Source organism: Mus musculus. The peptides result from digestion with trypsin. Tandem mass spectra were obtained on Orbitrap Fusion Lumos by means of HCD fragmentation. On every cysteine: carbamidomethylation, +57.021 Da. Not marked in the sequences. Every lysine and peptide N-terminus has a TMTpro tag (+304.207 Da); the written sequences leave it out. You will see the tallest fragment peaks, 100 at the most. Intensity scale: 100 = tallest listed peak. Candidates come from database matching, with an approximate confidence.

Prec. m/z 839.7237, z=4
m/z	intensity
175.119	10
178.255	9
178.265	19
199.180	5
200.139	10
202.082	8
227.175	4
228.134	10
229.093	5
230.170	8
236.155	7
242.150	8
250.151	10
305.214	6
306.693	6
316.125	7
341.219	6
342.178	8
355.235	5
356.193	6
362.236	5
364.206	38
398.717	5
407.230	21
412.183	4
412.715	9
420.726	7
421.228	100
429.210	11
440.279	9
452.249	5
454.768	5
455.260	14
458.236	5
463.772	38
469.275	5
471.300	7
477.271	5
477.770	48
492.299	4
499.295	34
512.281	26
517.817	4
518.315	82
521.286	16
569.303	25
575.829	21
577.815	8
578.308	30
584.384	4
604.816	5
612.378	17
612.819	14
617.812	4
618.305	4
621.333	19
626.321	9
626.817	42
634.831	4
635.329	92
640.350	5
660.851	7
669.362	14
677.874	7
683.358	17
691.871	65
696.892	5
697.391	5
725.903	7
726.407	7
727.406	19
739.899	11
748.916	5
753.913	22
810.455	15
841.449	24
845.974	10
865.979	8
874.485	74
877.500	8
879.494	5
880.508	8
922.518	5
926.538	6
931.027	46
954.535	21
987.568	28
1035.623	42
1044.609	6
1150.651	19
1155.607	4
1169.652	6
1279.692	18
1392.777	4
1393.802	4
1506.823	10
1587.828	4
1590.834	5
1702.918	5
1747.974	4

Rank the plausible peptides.
GHLDNISNNLLIGAINIEN[Deamidated]GKANSVR - secure

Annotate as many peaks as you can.
175.119 y1, 199.180 LL-CO internal, 200.139 NI-CO internal, 202.082 SN internal, 227.175 LL internal, 228.134 NI internal, 229.093 NN internal, 242.150 IGA internal, 250.151 b2²⁺, 305.214 whole tag, 306.693 b3²⁺, 316.125 SNN internal, 341.219 NLL internal, 342.178 NNL internal, 355.235 LIGA internal, 356.193 GAIN internal, 362.236 b1, 364.206 b4²⁺, 412.715 b5-NH3²⁺, 421.228 b5²⁺, 429.210 NISN internal, 455.260 NNLL internal, 458.236 y4-NH3, 471.300 a2, 477.770 b6²⁺, 499.295 b2, 512.281 b7-H2O²⁺, 518.315 y7²⁺, 521.286 b7²⁺, 569.303 b8-H2O²⁺, 575.829 y8²⁺, 578.308 b8²⁺, 584.384 a3, 612.378 b3, 626.321 b9-H2O²⁺, 626.817 b9-NH3²⁺, 635.329 b9²⁺, 640.350 y9²⁺, 683.358 b10-NH3²⁺, 691.871 b10²⁺, 696.892 y10²⁺, 697.391 y10²⁺ 13C, 727.406 b4, 739.899 b11-NH3²⁺, 753.913 y11²⁺, 810.455 y12²⁺, 841.449 b5, 845.974 y13²⁺, 865.979 y14-NH3²⁺, 874.485 y14²⁺, 922.518 y15-NH3²⁺, 926.538 a6, 931.027 y15²⁺, 954.535 b6, 987.568 y16²⁺, 1035.623 y7, 1150.651 y8, 1155.607 b8, 1279.692 y9, 1392.777 y10, 1506.823 y11, 1747.974 y14